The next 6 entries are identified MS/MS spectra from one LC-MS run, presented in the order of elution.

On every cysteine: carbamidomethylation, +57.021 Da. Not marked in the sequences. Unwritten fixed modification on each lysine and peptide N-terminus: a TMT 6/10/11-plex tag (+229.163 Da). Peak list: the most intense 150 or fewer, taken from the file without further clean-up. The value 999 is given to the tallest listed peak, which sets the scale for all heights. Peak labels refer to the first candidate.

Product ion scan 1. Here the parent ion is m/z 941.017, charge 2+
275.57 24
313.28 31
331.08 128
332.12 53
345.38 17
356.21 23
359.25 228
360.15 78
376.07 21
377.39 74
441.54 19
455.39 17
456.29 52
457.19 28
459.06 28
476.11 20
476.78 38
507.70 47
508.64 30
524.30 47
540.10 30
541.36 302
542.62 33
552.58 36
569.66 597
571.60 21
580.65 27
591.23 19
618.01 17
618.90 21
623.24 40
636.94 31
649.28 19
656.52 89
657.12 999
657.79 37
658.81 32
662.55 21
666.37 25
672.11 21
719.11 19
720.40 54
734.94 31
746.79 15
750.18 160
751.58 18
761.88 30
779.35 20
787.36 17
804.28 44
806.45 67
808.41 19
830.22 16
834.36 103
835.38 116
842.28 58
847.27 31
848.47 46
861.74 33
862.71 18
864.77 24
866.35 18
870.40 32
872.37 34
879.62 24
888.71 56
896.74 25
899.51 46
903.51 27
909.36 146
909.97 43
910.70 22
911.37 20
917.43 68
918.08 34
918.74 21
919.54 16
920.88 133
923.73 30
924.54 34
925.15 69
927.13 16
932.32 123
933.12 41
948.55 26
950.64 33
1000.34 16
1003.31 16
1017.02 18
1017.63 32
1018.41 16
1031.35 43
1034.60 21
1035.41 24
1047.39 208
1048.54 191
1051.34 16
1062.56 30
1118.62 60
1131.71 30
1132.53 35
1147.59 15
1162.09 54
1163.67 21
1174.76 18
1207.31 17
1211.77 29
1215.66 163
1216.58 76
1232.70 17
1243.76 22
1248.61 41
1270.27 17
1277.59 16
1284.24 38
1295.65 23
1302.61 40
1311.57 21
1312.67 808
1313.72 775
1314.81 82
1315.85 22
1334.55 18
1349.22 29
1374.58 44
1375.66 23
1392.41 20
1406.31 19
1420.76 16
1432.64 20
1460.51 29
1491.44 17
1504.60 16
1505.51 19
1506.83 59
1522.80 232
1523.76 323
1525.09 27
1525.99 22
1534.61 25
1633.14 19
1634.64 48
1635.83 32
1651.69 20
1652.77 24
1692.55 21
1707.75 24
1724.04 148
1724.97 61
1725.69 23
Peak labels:
m/z 750.18: y4
m/z 879.62: y5 +E
m/z 1047.39: y7 +PA
m/z 1118.62: y8 +A
m/z 1215.66: y9 +P
m/z 1312.67: y10 +P
m/z 657.12: y10^2
m/z 1522.80: y12 +PL
m/z 359.25: b1 +E
m/z 456.29: b2 +P
m/z 569.66: b3 +L
m/z 666.37: b4 +P
m/z 834.36: b6 +PA
m/z 1131.71: b9 +PAE
m/z 1374.58: b11 +NE
m/z 1295.65: y10-NH3
m/z 331.08: a1
m/z 541.36: a3
m/z 360.15: b1 isotope
m/z 1216.58: y9 isotope
m/z 1313.72: y10 isotope
m/z 1375.66: b11 isotope
Hits:
- EPLPPAPAENEMK	99%
Molecular formula: C78[13C]8H139N17[15N]2O25S | Backbone bonds with an ion: 9 of 12 | Protein: Rho guanine nucleotide exchange factor 10 (ARHGEF10, O15013) | Position in protein: 29-41

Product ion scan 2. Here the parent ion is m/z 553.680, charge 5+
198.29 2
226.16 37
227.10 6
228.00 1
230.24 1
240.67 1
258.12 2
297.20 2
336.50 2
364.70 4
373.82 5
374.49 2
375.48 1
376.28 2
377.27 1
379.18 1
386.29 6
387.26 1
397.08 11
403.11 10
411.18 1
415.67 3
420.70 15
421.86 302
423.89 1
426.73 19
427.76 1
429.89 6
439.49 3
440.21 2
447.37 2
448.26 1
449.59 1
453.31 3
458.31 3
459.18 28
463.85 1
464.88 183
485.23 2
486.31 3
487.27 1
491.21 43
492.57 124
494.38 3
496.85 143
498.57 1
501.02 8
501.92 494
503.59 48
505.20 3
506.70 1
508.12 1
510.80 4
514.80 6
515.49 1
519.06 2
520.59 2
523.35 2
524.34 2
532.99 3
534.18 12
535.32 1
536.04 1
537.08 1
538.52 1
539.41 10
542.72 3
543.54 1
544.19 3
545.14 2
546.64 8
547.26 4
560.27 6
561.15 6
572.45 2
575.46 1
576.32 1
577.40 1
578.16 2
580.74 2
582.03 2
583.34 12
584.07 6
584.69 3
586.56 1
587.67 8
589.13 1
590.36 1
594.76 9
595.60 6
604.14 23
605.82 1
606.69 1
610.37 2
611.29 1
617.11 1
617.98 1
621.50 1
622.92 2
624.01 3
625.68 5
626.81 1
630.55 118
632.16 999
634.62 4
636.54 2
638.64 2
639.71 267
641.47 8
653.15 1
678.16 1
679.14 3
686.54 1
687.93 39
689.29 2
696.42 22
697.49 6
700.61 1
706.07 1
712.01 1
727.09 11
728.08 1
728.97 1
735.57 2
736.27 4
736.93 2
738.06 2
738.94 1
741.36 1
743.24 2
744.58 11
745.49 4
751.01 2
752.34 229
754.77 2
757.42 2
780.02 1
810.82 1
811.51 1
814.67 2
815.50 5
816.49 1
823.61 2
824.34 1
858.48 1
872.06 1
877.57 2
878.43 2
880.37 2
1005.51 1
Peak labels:
m/z 632.16: y10^2
m/z 421.86: y10^3
m/z 496.85: y12^3 +PQ
m/z 604.14: b8^2
m/z 639.71: b9^2 +A
m/z 687.93: b10^2 +P
m/z 459.18: b10^3
m/z 752.34: b11^2 +Q
m/z 501.92: b11^3
m/z 630.55: b9-H2O^2 or b14-H2O^3
Hits:
- LHNFHQLSAPQPCFTFSHPNR	90%
Molecular formula: C122[13C]4H183N36[15N]O32S | Backbone bonds with an ion: 4 of 20 | Protein: Protein arginine N-methyltransferase 5 (PRMT5, O14744) | Position in protein: 506-526

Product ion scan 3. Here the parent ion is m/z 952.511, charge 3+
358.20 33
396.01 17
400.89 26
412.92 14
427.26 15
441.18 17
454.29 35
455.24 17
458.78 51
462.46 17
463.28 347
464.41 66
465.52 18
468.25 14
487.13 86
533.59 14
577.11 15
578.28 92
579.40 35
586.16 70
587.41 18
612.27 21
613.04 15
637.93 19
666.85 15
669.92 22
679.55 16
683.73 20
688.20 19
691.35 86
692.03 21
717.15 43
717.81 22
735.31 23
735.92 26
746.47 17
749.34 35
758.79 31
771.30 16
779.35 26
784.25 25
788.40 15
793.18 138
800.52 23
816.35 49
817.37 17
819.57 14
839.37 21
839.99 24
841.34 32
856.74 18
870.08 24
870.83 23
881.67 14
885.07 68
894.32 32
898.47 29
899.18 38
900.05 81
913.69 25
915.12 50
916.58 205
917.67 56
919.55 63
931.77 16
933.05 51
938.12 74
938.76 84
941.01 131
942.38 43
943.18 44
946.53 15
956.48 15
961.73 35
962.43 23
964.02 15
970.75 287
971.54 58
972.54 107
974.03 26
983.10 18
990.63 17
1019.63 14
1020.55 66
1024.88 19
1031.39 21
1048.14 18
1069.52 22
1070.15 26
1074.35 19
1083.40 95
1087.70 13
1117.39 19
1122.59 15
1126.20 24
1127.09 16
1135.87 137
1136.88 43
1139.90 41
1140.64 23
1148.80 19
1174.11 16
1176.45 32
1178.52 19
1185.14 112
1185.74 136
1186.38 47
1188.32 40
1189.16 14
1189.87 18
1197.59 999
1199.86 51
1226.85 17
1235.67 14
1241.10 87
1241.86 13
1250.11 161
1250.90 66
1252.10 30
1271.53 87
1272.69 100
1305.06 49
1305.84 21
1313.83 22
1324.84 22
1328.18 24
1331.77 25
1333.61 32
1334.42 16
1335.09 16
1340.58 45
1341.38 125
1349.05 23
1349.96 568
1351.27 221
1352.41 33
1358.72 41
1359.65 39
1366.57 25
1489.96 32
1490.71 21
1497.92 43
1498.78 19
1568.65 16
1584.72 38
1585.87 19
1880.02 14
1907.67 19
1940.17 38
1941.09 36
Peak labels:
m/z 463.28: y2 +SK
m/z 578.28: y3 +D
m/z 691.35: y4 +L
m/z 916.58: y6 +PQ
m/z 1271.53: y10
m/z 1358.72: y11 +S
m/z 942.38: y16^2
m/z 1020.55: y17^2 +R
m/z 1070.15: y18^2 +V
m/z 1135.87: y19^2 +M
m/z 1185.14: y20^2 +V
m/z 1250.11: y21^2 +E
m/z 487.13: b2 +QE
m/z 586.16: b3 +V
m/z 816.35: b5 +MV
m/z 972.54: b6 +R
m/z 1366.57: b10
m/z 1497.92: b11 +M
m/z 749.34: b11^2
m/z 1584.72: b12 +S
m/z 793.18: b12^2
m/z 970.75: b16^2
m/z 1083.40: b18^2 +PQ
m/z 1197.59: b20^2 +LD
m/z 898.47: y6-H2O
m/z 464.41: y2 isotope
m/z 579.40: y3 isotope
m/z 817.37: b5 isotope
m/z 917.67: y6 isotope
m/z 1359.65: y11 isotope
m/z 1498.78: b11 isotope
m/z 1585.87: b12 isotope
Hits:
- QEVMVRPPTVMSPSGNPQLDSK	99%
Molecular formula: C117[13C]8H209N31[15N]2O38S2 | Backbone bonds with an ion: 13 of 21 | Protein: B-cell CLL/lymphoma 9 protein (BCL9, O00512) | Position in protein: 24-45

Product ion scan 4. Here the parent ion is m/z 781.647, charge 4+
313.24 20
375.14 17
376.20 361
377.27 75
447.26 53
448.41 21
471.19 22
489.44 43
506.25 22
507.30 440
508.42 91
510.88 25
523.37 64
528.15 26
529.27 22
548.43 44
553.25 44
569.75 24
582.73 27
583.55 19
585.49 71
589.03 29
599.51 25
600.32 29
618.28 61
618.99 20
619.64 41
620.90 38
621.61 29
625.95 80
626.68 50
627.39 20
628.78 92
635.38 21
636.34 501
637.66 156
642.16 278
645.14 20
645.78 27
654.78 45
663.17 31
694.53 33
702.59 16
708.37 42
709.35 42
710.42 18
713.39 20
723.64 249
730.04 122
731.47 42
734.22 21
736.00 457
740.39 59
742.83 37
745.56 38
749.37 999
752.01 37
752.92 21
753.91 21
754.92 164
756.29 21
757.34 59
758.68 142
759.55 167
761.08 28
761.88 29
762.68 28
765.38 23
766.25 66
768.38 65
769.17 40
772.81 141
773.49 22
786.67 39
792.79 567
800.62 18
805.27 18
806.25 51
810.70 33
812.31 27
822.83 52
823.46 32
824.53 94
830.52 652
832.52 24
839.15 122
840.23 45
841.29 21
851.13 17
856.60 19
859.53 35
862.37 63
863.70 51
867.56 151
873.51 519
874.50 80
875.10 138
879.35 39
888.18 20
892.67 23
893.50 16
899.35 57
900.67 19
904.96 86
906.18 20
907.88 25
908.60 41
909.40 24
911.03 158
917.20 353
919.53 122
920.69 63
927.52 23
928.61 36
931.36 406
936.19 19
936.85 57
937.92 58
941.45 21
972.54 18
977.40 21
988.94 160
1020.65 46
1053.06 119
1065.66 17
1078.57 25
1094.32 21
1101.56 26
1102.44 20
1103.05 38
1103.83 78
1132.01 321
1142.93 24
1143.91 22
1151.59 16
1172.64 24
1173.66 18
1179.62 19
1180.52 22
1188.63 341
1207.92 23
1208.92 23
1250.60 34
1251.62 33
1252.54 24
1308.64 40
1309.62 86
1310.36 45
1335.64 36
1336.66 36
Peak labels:
m/z 376.20: y1 +K
m/z 507.30: y2 +M
m/z 636.34: y3 +E
m/z 749.37: y4 +L
m/z 919.53: y6 +GL
m/z 1020.65: y7 +T
m/z 941.45: b7
m/z 642.16: b10^2 +IDI
m/z 723.64: b11^2 +Y
m/z 758.68: b12^2 +A
m/z 839.15: b13^2 +C
m/z 931.36: b15^2 +AL
m/z 988.94: b16^2 +D
m/z 1132.01: b19^2 +QTG
m/z 1309.62: b22^2 +LLE
m/z 377.27: y1 isotope
m/z 508.42: y2 isotope
m/z 920.69: y6 isotope
Hits:
- TAANGHCIDIYACALDQTGLLEMK	99%
Molecular formula: C128[13C]8H221N33[15N]2O42S3 | Backbone bonds with an ion: 14 of 23 | Protein: Protein transport protein Sec23B (SEC23B, Q15437) | Position in protein: 340-363

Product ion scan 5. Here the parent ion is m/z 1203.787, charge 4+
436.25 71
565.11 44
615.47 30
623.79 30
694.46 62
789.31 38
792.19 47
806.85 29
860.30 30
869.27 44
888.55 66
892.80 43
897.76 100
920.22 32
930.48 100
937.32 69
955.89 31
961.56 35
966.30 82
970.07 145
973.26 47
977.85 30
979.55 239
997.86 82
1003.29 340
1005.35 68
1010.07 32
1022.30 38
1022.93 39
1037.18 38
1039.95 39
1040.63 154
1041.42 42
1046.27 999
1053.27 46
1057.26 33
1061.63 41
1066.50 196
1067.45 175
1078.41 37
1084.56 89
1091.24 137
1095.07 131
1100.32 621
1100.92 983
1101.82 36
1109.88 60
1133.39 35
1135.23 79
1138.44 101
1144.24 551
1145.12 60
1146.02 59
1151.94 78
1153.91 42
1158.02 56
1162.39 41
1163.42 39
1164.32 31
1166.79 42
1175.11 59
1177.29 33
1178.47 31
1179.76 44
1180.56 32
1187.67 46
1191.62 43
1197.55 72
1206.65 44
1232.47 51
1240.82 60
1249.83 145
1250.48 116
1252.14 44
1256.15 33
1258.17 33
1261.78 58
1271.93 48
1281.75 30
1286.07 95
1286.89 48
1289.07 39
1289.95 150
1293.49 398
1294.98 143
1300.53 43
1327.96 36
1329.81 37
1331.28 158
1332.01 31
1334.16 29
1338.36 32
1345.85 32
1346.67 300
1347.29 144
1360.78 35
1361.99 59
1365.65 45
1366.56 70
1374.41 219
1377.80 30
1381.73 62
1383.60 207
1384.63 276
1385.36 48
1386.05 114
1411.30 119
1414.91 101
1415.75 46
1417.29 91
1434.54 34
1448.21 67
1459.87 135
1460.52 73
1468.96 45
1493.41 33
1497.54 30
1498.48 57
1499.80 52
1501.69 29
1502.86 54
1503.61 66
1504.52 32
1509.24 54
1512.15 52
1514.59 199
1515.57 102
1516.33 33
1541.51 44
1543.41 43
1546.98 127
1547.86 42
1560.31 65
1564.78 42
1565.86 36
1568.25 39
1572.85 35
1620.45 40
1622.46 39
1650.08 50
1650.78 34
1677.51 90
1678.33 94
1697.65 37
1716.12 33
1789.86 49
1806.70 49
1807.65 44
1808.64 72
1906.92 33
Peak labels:
m/z 436.25: y3 +FNR
m/z 694.46: y5 +EE
m/z 937.32: y7 +NE
m/z 1066.50: y8 +E
m/z 1197.55: y9 +M
m/z 1383.60: y10 +W
m/z 1514.59: y11 +M
m/z 1806.70: y13 +EY
m/z 1360.78: b11
m/z 1572.85: b13 +VI
m/z 997.86: b17^2
m/z 979.55: b25^3
m/z 1003.29: b26^3 +A
m/z 1046.27: b27^3 +E
m/z 1100.32: b28^3 +Y
m/z 1144.24: b29^3 +M
m/z 1249.83: b31^3 +WM
m/z 1546.98: b38^3
m/z 1386.05: b24-H2O^2 or b24-NH3^2
m/z 1677.51: y27^2 or y12
m/z 1515.57: y11 isotope
m/z 1807.65: y13 isotope
Hits:
- SSTSPSIINEDVIINGHSHEDDNPFAEYMWMENEEEFNR	99%
Molecular formula: C204[13C]4H304N53[15N]O74S2 | Backbone bonds with an ion: 14 of 38 | Protein: Polyadenylate-binding protein-interacting protein 2 (PAIP2, Q9BPZ3) | Position in protein: 7-45

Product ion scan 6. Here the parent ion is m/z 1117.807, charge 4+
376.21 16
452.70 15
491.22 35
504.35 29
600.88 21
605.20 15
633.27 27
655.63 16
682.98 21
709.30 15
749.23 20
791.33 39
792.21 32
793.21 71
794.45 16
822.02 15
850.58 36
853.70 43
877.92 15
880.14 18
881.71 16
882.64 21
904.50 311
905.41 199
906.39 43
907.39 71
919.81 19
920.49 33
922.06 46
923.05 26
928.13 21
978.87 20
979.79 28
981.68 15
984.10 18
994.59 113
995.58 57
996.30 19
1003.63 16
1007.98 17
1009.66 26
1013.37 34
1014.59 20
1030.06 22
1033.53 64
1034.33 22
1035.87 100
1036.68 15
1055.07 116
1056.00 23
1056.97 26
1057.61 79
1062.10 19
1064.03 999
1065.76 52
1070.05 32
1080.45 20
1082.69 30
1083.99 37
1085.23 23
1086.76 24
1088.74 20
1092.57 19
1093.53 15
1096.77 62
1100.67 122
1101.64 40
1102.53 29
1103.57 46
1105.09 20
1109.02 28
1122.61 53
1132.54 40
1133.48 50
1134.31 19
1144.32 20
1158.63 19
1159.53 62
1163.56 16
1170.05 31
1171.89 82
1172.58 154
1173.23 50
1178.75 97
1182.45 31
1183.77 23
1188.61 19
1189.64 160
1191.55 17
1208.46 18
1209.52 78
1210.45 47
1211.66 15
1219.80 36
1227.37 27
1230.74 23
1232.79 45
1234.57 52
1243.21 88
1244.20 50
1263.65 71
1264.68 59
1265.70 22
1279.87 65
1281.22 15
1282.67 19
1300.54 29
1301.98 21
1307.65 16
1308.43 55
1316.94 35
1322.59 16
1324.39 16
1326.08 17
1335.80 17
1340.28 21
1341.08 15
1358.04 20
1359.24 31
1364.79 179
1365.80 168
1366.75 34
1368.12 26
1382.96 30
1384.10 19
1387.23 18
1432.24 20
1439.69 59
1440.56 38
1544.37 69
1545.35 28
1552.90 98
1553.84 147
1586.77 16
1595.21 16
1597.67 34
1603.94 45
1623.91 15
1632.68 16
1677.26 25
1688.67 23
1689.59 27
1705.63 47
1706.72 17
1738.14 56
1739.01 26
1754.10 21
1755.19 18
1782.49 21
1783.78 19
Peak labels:
m/z 504.35: y2 +QK
m/z 633.27: y3 +E
m/z 907.39: y5 +NC
m/z 994.59: y6 +S
m/z 1178.75: y17^2
m/z 1243.21: y18^2 +E
m/z 1439.69: y21^2 +YTE
m/z 1552.90: y23^2 +PE
m/z 1035.87: y23^3
m/z 791.33: b4
m/z 904.50: b5 +L
m/z 1100.67: b7 +PV
m/z 1263.65: b8 +Y
m/z 1364.79: b9 +T
m/z 1122.61: b16^2
m/z 1172.58: b17^2 +V
m/z 1189.64: y8-NH3
m/z 905.41: b5 isotope
m/z 995.58: y6 isotope
m/z 1101.64: b7 isotope
m/z 1264.68: b8 isotope
m/z 1365.80: b9 isotope
Hits:
- LVYWLPVYTPEYTEEMVPWHPCLELVSNCEQK	99%
Molecular formula: C201[13C]8H309N43[15N]2O57S3 | Backbone bonds with an ion: 14 of 31 | Protein: tRNA (guanine(10)-N(2))-methyltransferase TRMT11 (TRMT11, Q7Z4G4) | Position in protein: 370-401

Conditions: This one is from Homo sapiens. The study evaluates how the choice of heating temperatures affects the sensitivity of the proteome integral solubility alteration (PISA) thermal shift assay. Human cell line lysate was treated with a ligand (here 10 mM NAD) or control, heated at selected temperatures (52 and 54 °C), and the soluble fractions were compared by TMT-based quantitative proteomics. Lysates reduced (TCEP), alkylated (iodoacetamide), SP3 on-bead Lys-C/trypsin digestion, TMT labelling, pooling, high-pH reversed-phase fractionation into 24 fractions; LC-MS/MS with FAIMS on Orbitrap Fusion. Recorded for this sample: material: cell line lysate. Digestion enzyme: trypsin. Measured on Orbitrap Fusion (CID). Low-resolution MS/MS; allow 0.5 m/z on fragment masses.